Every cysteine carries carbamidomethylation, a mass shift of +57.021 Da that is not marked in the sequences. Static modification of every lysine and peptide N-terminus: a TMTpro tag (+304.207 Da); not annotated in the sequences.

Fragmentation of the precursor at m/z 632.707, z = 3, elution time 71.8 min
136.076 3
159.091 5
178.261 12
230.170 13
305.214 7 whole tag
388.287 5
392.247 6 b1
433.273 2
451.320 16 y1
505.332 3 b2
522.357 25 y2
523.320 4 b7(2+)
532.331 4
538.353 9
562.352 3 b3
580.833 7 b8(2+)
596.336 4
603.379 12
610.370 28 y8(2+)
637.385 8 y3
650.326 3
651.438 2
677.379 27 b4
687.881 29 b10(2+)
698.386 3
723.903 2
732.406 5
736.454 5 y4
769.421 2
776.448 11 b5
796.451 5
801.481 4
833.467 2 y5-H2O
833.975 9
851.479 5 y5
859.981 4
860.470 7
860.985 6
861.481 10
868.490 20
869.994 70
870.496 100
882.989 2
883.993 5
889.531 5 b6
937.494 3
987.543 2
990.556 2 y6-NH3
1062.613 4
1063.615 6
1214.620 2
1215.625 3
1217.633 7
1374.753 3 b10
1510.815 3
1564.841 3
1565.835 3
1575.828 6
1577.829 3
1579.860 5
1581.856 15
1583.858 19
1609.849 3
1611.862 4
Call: SLGDVLRDVDAK, 99%
Mods: only the fixed ones | Theoretical neutral mass: 1895.0973 Da | Intensity explained: 32% | Organism: Mus musculus | Neutral mass: 1895.099 Da | Residues the ladder does not order: none

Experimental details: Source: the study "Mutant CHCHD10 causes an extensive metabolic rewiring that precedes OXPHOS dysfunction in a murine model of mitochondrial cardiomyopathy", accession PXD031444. The biological material was derived from Mus musculus. Sample details: material: heart. Proteins were subjected to digestion with trypsin. Peptides were fragmented with HCD and the spectra were recorded on Orbitrap Fusion Lumos.